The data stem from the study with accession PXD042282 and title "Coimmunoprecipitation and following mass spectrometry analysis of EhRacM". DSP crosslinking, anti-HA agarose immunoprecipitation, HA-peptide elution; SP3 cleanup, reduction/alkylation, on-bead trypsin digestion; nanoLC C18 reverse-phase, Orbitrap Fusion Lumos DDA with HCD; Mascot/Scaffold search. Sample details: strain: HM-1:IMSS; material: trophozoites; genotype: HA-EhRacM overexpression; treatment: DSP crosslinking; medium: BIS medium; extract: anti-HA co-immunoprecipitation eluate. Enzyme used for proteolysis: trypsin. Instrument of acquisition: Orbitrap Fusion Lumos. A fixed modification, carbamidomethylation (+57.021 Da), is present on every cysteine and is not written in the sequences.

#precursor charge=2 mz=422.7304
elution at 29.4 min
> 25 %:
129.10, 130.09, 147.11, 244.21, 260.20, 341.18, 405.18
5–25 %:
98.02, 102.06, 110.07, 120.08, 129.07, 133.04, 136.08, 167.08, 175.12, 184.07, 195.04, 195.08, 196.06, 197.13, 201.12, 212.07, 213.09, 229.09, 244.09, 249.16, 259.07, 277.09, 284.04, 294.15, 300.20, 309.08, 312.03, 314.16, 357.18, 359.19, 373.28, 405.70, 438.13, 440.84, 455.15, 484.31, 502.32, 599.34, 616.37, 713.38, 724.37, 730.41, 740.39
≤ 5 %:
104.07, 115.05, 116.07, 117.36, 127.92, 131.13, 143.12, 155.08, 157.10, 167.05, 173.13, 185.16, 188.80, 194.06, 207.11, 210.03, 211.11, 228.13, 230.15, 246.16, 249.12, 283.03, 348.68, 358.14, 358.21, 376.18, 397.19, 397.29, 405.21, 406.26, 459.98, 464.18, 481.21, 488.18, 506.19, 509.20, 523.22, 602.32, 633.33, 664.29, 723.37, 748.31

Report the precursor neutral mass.
The neutral mass is 843.446 Da, from (m/z − 1.00728) × 2.

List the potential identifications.
NNNELLK - near certain, 99%

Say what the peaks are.
102.06 is Imm-E, 129.10 is y1-H2O, 130.09 is y1-NH3, 147.11 is y1, 212.07 is b2-NH3, 229.09 is b2, 260.20 is y2, 357.18 is int. NEL, 358.14 is int. NNE, 373.28 is y3, 455.15 is b4-NH3, 484.31 is y4-H2O, 502.32 is y4, 599.34 is y5-NH3, 616.37 is y5, 713.38 is y6-NH3, 730.41 is y6

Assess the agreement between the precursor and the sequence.
The calculated m/z equals 422.7298; accordingly, the error equals +1.4 ppm.

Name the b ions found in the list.
b2.